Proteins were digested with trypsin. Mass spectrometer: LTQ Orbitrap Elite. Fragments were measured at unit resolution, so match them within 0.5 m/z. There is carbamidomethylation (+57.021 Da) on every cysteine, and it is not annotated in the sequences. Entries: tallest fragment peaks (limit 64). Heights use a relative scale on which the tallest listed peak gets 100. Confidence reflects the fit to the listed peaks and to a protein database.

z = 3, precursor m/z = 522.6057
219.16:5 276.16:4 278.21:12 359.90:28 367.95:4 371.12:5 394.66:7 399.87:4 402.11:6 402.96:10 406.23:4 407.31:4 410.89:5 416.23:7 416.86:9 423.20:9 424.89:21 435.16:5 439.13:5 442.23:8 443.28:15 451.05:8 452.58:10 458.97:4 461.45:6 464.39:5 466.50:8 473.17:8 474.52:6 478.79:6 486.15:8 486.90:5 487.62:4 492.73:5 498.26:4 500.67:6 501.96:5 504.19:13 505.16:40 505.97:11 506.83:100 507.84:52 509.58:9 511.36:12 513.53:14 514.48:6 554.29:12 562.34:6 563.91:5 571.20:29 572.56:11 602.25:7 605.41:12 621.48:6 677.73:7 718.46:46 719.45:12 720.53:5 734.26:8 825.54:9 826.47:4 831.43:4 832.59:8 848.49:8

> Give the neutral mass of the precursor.
Mass (neutral) 1564.795 Da, computed as (m/z − 1.00728) × 3.

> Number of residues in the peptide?
Length: 13 residues.

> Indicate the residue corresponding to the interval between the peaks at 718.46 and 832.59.
Between the peaks lies a gap of 114.13, matching asparagine (N), for which the residue mass is 114.04.

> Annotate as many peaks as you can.
276.16 → y2
423.20 → y3
621.48 → y5
718.46 → y6
359.90 → y6^2+
832.59 → y7
416.86 → y7^2+
498.26 → y8^2+
562.34 → y9^2+
443.28 → b4
571.20 → b5
734.26 → b6
848.49 → b7
424.89 → b7^2+
473.17 → b8^2+
572.56 → b10^2+
554.29 → b5-NH3
719.45 → y6 isotope

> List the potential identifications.
TNNLQYNPVVFEK
Confidence: near certain

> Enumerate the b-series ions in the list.
b4, b5, b6, b7, b8 and b10.